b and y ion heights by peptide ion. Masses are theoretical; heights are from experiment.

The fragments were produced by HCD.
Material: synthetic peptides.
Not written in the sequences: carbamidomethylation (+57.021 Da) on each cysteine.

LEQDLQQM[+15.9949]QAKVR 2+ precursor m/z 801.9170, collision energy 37
175.119 0.93 "y1"
243.134 1.00 "b2"
274.187 0.78 "y2"
371.193 0.27 "b3"
402.282 0.71 "y3"
473.319 0.71 "y4"
486.219 0.98 "b4"
559.311 0.24 "y9²⁺"
599.304 0.31 "b5"
601.378 0.82 "y5"
680.854 0.22 "y11²⁺"
745.375 0.13 "y12²⁺"
748.413 0.53 "y6"
876.472 0.87 "y7"
1004.531 0.89 "y8"
1117.615 0.31 "y9"
1232.642 0.31 "y10"
1360.700 0.13 "y11"

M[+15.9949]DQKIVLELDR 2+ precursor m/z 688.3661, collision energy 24
557.335 1.00 "y9²⁺"
632.307 0.50 "b5"
645.357 0.50 "y5"
744.425 1.00 "y6"
857.509 1.00 "y7"

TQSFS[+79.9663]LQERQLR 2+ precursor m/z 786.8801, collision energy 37
175.119 1.00 "y1"
230.114 0.90 "b2"
288.203 0.81 "y2"
317.146 0.29 "b3"
415.236 0.12 "y6²⁺"
416.262 0.29 "y3"
471.778 0.35 "y7²⁺"
572.363 0.22 "y4"

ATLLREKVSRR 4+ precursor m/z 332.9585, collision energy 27
173.092 0.03 "b2"
175.119 0.05 "y1"
259.164 0.01 "y4²⁺"
310.858 0.01 "y7³⁺"
323.211 0.05 "y5²⁺"
348.553 0.16 "y8³⁺"
386.247 0.79 "y9³⁺"
387.733 0.02 "y6²⁺"
418.252 0.03 "y3"
419.930 1.00 "y10³⁺"
522.325 0.04 "y8²⁺"